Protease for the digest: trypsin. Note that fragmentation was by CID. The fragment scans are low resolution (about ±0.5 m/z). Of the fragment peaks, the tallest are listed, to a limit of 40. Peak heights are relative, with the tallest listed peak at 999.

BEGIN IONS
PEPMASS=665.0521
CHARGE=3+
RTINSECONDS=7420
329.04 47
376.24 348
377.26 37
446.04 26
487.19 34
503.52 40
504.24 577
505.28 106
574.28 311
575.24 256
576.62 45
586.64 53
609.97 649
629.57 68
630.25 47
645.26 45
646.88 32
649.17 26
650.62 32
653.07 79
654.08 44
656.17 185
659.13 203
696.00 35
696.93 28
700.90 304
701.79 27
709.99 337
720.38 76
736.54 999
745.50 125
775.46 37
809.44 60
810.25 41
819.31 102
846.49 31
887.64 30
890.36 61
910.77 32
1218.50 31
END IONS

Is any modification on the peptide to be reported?
Yes, list a TMT 6/10/11-plex tag on the N-terminus and a TMT 6/10/11-plex tag on K14.

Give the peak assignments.
y1 +K(tmt) = 376.24 | y2 +Q = 504.24 | y5 +LSA = 775.46 | y6 +A = 846.49 | b4 = 720.38 | b5 +V = 819.31 | b6 +A = 890.36 | b8++ +QE = 574.28 | b9 +A = 1218.50 | b9++ = 609.97 | b11++ +LS = 709.99 | b12++ +A = 745.50 | b13++ +Q = 809.44 | y2-NH3 = 487.19 | y4-NH3 = 645.26 | b11-H2O++ = 700.90 | b12-H2O++ = 736.54 | p-H2O+++ = 659.13 | y1 13C = 377.26 | y2 13C = 505.28

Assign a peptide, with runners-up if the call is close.
1) (tmt)-DYLVVAQEALSAQK(tmt) (confidence 0.99)

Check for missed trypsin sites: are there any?
Zero missed sites.

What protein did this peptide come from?
Protein KIBRA (WWC1, Q8IX03, Homo sapiens), residues 98 to 111; it is shared, with other genes numbering 1.

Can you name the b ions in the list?
b4, b5, b6, b8, b9, b11, b12 and b13.

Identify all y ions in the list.
y1, y2, y5 and y6.